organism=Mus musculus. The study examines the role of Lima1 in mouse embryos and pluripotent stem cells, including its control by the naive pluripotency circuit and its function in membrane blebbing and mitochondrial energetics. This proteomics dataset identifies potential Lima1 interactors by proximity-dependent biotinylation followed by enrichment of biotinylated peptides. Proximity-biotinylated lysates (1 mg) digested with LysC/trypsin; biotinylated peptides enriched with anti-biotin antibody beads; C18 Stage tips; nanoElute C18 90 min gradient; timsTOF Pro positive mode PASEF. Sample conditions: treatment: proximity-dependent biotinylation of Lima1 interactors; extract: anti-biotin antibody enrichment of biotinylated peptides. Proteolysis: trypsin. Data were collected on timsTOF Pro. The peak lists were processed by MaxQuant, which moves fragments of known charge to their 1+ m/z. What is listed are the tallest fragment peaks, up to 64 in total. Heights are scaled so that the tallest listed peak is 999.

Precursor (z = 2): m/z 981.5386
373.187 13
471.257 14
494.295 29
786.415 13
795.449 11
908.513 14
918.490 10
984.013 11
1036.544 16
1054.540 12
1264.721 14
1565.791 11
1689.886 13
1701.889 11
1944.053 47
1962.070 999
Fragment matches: 1054.540 (y8) | 1565.791 (y12) | 786.415 (y6-NH3) | 1036.544 (y8-H2O) | 494.295 (b5-NH3) | 1962.070 (precursor)
Proposed peptide: GLLINFIHHNW(diox)PSLLR [unlikely]
Neutral mass: 1961.063 Da